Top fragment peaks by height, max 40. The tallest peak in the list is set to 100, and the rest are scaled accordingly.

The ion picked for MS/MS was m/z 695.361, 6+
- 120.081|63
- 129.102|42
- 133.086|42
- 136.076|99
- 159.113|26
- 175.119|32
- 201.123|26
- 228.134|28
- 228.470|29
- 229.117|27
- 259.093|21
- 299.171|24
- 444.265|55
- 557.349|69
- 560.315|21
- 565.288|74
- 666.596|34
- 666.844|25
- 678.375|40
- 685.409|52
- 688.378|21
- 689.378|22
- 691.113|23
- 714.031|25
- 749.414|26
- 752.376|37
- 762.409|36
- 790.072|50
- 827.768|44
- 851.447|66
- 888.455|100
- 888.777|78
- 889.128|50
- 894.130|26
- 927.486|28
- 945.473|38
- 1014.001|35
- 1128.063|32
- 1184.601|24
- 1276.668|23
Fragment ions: 120.081 Imm-F, 129.102 y_1-H2O, 201.123 VE-CO internal, 228.134 VQ internal, 229.117 VE internal, 259.093 EE internal, 299.171 AVQ internal, 444.265 b_4, 557.349 b_5, 685.409 b_6, 714.031 y_18^3, 752.376 y_19^3, 762.409 y_13^2, 790.072 y_20^3, 827.768 y_21^3, 851.447 y_22^3, 888.455 y_15^2, 894.130 y_23^3, 945.473 y_16^2, 1014.001 y_17^2, 1128.063 y_19^2, 1184.601 y_20^2, 1276.668 y_22^2
Best match: KMALIQMGSVEEAVQALIDLHNHDLGENHHLRVSFSK
Conf.: fairly confident
Molecular formula: C181H292N54O55S2; Explained intensity: 58%; Cleavages seen: 13 of 36; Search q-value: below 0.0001; Organism: Homo sapiens; Observed mass: 4166.122 Da

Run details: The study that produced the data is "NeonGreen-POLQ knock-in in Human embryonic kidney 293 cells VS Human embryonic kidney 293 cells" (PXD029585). organism=Homo sapiens. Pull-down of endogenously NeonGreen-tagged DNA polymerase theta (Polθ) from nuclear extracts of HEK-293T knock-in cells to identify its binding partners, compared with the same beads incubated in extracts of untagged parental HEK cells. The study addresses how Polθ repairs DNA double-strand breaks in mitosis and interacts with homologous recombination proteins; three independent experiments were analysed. The proteins had been digested by trypsin. The fragmentation method was HCD, and the measurements were made on Orbitrap Exploris 480.